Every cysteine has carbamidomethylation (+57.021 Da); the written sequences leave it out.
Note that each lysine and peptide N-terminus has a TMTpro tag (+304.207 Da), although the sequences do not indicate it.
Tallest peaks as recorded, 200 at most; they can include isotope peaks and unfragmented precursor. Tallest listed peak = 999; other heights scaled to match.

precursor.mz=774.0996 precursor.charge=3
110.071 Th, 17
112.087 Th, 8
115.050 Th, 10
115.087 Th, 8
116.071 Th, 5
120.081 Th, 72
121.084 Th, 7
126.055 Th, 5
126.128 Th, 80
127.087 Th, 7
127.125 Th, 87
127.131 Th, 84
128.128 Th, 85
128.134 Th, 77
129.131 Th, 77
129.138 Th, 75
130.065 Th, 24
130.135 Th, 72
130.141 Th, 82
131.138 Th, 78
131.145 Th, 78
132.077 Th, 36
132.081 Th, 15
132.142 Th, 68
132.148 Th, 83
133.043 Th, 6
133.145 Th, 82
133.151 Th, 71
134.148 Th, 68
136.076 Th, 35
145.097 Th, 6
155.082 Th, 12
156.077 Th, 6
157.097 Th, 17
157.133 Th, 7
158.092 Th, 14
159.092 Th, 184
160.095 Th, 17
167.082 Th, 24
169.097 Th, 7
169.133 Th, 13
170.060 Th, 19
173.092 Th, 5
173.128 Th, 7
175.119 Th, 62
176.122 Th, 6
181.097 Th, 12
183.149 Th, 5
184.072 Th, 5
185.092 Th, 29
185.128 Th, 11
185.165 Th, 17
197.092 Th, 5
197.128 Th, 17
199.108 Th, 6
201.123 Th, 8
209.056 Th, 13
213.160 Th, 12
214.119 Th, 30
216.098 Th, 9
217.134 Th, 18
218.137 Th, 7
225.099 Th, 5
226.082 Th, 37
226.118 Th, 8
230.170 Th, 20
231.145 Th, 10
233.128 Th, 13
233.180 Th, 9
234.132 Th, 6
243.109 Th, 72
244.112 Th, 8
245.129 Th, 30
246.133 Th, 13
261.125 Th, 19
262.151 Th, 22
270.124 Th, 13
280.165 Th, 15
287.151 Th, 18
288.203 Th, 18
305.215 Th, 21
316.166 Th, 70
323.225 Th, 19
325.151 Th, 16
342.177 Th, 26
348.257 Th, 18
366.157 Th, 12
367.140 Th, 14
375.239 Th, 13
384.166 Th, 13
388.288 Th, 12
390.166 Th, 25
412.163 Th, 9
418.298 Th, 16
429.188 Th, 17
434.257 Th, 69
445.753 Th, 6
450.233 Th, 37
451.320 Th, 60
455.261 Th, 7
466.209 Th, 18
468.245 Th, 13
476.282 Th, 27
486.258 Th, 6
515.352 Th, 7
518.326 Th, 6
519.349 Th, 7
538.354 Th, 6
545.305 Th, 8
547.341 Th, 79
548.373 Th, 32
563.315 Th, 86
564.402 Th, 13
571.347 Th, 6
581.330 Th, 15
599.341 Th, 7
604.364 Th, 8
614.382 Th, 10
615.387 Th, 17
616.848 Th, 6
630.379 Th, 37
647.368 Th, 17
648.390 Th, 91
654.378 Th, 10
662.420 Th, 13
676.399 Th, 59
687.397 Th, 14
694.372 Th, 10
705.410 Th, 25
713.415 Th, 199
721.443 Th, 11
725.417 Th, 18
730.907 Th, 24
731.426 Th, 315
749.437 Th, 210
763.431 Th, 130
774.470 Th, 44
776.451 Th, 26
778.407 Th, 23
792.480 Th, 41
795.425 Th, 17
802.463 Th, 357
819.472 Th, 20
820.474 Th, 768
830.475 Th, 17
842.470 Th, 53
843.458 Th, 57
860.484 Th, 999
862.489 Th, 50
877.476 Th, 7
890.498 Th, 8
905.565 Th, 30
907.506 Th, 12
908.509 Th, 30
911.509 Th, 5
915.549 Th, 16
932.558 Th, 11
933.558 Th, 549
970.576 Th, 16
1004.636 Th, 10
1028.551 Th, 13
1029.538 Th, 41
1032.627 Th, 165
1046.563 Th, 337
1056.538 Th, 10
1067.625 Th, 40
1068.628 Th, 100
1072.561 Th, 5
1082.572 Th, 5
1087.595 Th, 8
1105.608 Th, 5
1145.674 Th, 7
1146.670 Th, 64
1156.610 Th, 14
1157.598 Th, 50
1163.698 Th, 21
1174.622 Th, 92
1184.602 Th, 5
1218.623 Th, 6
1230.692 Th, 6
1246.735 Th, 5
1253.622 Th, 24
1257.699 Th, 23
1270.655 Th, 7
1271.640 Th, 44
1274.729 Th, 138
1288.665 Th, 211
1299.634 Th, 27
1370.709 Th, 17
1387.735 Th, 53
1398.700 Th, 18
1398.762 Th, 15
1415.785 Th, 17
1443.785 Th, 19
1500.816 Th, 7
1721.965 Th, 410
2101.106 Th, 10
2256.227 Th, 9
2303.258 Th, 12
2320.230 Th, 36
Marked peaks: 112.087 immonium R-NH3, 126.128 tag reporter, 127.125 tag reporter, 127.131 tag reporter, 128.128 tag reporter, 128.134 tag reporter, 129.131 tag reporter, 129.138 tag reporter, 130.135 tag reporter, 130.141 tag reporter, 131.138 tag reporter, 131.145 tag reporter, 132.142 tag reporter, 132.148 tag reporter, 133.145 tag reporter, 133.151 tag reporter, 134.148 tag reporter, 145.097 TA-CO internal, 155.082 TA-H2O internal, 157.097 PS-CO internal, 157.133 AL-CO internal, 158.092 y1-NH3, 159.092 immonium W, 160.095 immonium W 13C, 167.082 PS-H2O internal, 173.092 TA internal, 173.128 SL-CO internal, 175.119 y1, 176.122 y1 13C, 185.092 PS internal, 185.128 AL internal, 185.165 LV-CO internal, 201.123 SL internal, 213.160 LV internal, 214.119 VN internal, 243.109 NQ internal, 244.112 NQ internal 13C, 262.151 y2, 305.215 tag ion, 342.177 VNQ internal, 375.239 y3, 429.188 NQW internal, 434.257 b1, 455.261 LVNQ internal, 476.282 y4, 486.258 PSLST internal, 519.349 a2, 545.305 y5-H2O, 547.341 b2, 563.315 y5, 599.341 PSLSTL internal, 630.379 b3-H2O, 648.390 b3, 676.399 y6, 694.372 y12^2+, 721.443 a4, 731.426 b4-H2O, 749.437 b4, 763.431 y7, 792.480 a5, 802.463 b5-H2O, 820.474 b5, 842.470 y8-H2O, 843.458 y8-NH3, 860.484 y8, 905.565 a6, 915.549 b6-H2O, 933.558 b6, 1004.636 a7, 1028.551 y9-H2O, 1029.538 y9-NH3, 1032.627 b7, 1046.563 y9, 1146.670 b8, 1156.610 y10-H2O, 1157.598 y10-NH3, 1174.622 y10, 1246.735 a9, 1257.699 b9-NH3, 1270.655 y11-H2O, 1271.640 y11-NH3, 1274.729 b9, 1288.665 y11, 1370.709 y12-NH3, 1387.735 y12, 1443.785 b10-NH3, 1500.816 y13
Suggested sequence: ELTTALVNQWPSLSTLSR [99%]
Modified residues: only the fixed ones; Formula: C97[13C]7H171N25[15N]2O32; Precursor error: +0.5 ppm; Share of listed intensity explained: 74%; Bonds covered: 17 of 17; Observed mass: 2319.277 Da

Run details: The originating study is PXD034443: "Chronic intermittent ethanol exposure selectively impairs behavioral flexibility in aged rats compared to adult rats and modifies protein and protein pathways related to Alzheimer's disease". The sample comes from Rattus norvegicus. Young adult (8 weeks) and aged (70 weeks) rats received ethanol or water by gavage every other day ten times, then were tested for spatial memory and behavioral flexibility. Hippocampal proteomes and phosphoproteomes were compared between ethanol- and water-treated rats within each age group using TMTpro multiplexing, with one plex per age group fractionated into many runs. Sample details: material: hippocampus; time: young adult (8 weeks old at start); tmt mix: ethanol gavage and water gavage rats; fraction: 16. Protease used: trypsin. Instrument = Q Exactive HF.